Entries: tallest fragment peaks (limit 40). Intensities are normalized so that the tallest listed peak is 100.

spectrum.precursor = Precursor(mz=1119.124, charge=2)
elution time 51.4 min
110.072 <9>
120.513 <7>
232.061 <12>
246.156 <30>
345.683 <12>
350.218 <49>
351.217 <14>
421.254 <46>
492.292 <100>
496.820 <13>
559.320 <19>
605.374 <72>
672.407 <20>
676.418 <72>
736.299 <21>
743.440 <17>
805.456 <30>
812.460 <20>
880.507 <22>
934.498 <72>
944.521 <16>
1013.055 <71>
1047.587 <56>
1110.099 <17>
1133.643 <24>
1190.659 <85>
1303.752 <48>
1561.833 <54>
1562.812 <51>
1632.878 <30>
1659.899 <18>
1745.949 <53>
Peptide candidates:
* LVHAALAEELGGPVHALAIQ[+0.9840]AR | 99%
Mods: deamidation on Q20
Chemical formula: C100H165N29O29
Calculated mass: 2236.2328 Da
Bonds covered: 15 of 21
Protein match: BolA-like protein 1 (BOLA1, Q9Y3E2)
Precursor neutral mass: 2236.233 Da
Annotated peaks: 110.072: imm(H); 246.156: y2; 350.218: b3; 421.254: b4; 492.292: b5; 559.320: y5; 605.374: b6; 672.407: y6; 676.418: b7; 743.440: y7; 805.456: b8; 880.507: y8; 934.498: b9; 944.521: y19^2+; 1013.055: y20^2+; 1047.587: b10; 1110.099: precursor-H2O^2+; 1133.643: y11; 1190.659: y12; 1303.752: y13; 1561.833: y15; 1632.878: y16; 1745.949: y17

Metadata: This one is from Homo sapiens. The enzyme used for digestion was trypsin. The peptide ions were fragmented by HCD.